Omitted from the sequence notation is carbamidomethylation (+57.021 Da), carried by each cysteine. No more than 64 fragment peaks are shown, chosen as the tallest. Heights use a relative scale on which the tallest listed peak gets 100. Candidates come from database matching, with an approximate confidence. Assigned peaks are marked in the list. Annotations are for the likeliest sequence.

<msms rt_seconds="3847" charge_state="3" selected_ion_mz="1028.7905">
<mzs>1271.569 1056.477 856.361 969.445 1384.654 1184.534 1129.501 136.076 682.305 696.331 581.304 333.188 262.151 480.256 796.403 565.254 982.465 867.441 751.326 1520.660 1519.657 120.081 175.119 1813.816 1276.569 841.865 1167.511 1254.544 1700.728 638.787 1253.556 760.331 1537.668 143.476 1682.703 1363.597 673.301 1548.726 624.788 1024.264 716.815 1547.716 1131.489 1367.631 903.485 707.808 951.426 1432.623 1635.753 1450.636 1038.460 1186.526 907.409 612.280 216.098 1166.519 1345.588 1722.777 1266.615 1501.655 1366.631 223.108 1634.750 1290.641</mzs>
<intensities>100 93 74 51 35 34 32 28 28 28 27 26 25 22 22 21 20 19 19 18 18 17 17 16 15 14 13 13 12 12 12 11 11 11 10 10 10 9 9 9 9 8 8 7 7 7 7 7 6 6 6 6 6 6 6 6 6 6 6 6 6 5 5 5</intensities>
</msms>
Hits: unknown
Measured neutral mass: 3083.350 Da

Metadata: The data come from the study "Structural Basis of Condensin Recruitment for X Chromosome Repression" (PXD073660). The sample analysed here came from Caenorhabditis elegans. The study asks how the C. elegans dosage compensation condensin IDC is recruited to the X chromosomes and identifies SDC-3 as an adaptor binding the DPY-27 elbow. Purified recombinant condensin IDC subcomplexes and SDC-3 fragments were cross-linked with BS3 and analysed by cross-linking mass spectrometry to support cryo-EM structural modelling. Sample conditions: treatment: BS3 cross-linking; dose: 0.5 mM BS3; extract: in-gel trypsin digest of cross-linked bands. The protease here was trypsin. What were the spectra measured on? Orbitrap Ascend.